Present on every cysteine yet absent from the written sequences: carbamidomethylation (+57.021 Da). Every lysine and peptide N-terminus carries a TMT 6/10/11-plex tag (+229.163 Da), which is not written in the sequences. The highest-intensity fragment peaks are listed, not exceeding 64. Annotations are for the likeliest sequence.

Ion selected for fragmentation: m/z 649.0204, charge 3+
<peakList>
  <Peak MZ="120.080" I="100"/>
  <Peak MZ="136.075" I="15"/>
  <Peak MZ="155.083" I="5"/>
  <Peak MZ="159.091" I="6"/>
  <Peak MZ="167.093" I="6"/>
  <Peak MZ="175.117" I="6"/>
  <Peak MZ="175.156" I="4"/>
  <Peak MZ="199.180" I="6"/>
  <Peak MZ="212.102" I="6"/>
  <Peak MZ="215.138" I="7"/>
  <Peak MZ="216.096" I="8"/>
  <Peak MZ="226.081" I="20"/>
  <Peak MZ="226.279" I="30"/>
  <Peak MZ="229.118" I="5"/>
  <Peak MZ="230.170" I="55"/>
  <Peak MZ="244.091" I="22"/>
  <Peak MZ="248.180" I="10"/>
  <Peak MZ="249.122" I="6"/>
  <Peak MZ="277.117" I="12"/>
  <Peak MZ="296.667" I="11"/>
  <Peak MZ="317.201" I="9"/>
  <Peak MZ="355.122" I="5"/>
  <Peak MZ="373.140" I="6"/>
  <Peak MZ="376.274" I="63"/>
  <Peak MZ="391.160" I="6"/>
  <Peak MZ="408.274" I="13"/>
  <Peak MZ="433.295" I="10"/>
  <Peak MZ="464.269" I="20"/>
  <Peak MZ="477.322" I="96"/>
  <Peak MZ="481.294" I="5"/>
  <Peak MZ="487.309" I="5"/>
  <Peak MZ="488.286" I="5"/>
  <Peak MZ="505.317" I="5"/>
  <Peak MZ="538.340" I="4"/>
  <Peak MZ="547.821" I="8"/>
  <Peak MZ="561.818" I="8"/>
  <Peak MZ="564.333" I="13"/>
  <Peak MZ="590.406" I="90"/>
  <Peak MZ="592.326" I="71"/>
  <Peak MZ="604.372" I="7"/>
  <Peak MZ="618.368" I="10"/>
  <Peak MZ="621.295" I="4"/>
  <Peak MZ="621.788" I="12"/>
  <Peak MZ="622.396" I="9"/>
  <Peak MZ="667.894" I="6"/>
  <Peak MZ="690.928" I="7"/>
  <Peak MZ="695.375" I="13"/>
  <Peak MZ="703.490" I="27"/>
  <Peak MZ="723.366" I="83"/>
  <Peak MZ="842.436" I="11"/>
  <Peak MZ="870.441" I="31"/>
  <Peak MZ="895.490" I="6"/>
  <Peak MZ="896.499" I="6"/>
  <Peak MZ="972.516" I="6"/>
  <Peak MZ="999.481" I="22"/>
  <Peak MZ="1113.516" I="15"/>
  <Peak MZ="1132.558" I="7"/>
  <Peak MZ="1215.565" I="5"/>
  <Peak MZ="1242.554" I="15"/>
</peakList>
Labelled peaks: immonium F at 120.08 | int IT at 215.14 | int EN-CO at 216.10 | int EN-H2O at 226.08 | whole tag at 230.17 | int EN at 244.09 | int FE-CO at 249.12 | int FE at 277.12 | b1 at 317.20 | y1 at 376.27 | int FEN at 391.16 | b2 at 464.27 | y2 at 477.32 | a3 at 564.33 | y3 at 590.41 | b3 at 592.33 | a4 at 695.38 | y4 at 703.49 | b4 at 723.37 | a5 at 842.44 | b5 at 870.44 | b6 at 999.48 | b7 at 1113.52 | b8 at 1242.55
Likeliest peptide: SFQMFENEIITK
Certainty: 99%
Alternative assignments: none in contention
Mods: only the fixed ones | Chemical formula: C83[13C]8H143N17[15N]2O25S | Theoretical neutral mass: 1944.0432 Da | Intensity explained: 75% | Bond coverage: 11 of 11 | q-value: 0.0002 | Organism: Homo sapiens | Neutral mass: 1944.039 Da | Residues the ladder does not order: none

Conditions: The sample originates from Homo sapiens. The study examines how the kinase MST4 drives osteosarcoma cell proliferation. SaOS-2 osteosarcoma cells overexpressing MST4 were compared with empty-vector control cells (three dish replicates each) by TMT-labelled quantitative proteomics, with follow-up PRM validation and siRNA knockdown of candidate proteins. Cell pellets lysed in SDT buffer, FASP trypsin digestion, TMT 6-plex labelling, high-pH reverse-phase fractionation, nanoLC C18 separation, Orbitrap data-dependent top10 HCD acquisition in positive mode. The sample: strain: SaOS-2; material: osteosarcoma cells; tmt mix: MST4 overexpression and empty vector control, three replicates each. Protease for the digest: trypsin. Fragmentation by HCD; spectra measured on Orbitrap Fusion.